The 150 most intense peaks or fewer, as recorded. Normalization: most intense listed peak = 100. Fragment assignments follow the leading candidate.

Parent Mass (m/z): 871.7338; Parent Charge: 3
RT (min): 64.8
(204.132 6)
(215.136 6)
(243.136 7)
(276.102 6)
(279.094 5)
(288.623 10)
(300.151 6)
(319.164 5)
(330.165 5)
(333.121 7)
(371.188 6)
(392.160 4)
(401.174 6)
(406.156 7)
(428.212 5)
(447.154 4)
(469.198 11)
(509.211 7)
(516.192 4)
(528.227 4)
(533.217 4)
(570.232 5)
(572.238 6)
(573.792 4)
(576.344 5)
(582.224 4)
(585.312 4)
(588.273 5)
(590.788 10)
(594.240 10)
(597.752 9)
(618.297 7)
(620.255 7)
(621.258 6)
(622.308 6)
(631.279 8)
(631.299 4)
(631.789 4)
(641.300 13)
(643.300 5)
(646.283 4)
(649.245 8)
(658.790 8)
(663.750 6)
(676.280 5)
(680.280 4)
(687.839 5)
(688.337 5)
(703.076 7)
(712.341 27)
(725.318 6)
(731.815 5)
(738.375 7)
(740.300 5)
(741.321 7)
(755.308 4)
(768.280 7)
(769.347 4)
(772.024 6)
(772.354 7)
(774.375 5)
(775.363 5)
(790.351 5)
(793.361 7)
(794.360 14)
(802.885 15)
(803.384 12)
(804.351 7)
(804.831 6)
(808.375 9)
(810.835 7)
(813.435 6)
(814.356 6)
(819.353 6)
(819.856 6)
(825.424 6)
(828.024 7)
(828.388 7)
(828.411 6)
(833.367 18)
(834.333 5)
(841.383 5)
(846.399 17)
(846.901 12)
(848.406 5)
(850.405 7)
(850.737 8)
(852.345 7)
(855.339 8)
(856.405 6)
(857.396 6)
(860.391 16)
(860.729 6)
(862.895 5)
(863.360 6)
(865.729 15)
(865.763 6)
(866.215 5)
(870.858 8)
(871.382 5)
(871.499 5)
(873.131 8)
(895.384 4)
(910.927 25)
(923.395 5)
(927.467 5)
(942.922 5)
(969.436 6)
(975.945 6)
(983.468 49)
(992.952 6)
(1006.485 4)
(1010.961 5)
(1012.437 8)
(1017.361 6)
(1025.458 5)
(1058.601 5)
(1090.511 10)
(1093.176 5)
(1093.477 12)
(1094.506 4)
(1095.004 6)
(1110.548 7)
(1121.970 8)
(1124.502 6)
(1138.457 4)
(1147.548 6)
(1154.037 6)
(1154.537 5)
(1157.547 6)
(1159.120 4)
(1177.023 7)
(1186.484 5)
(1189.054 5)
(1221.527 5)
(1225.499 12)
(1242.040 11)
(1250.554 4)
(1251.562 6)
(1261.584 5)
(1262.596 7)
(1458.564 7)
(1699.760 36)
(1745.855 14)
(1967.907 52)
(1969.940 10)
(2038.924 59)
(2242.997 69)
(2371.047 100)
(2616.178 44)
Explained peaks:
2371.05: y23
2243.00: y21
2038.92: y19
1967.91: y18
712.34: y7
910.93: y17^2
846.40: y16^2
802.89: y15^2
865.73: parent-H2O^3
794.36: y15-NH3^2
641.30: y6
803.38: y15^2 13C
1093.48: y20^2
846.90: y16^2 13C
1242.04: y24-NH3^2
850.74: parent-CH4SO^3 13C
1262.60: y12 13C
333.12: GAGM[Oxidation] internal
738.38: y14^2
850.41: parent-CH4SO^3
1177.02: y23-H2O^2
243.14: b2
618.30: a7
793.36: b8
825.42: y8
300.15: b3
276.10: AGM[Oxidation] internal
975.95: y18-NH3^2
215.14: a2
204.13: y2
371.19: b4
319.16: y3
687.84: y13^2
1010.96: y19-H2O^2
330.17: TID internal
428.21: b5
1221.53: b12-H2O
1261.58: y12
688.34: y13^2 13C
1138.46: b11
1250.55: y24^2
573.79: y11^2
631.30: y12^2
646.28: b7
What it could be:
* IEGAGM[Oxidation]AFESETIDYGTIAHNADGK (99%)
Mods: oxidation on M6; Molecular formula: C111H169N29O42S; Calculated monoisotopic mass: 2612.1701 Da; Precursor mass error: +3.6 ppm; Share of listed intensity explained: 44%; From protein: DUF1573 domain-containing protein (Fjoh_1722, A5FJ62); Residues: 36-60; Species: Flavobacterium johnsoniae; Measured neutral mass: 2612.180 Da

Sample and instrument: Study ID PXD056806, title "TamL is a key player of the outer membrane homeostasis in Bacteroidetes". Derived from Flavobacterium johnsoniae. Sample details: medium: CYE medium. Protease for the digest: trypsin. Data were collected on timsTOF Pro.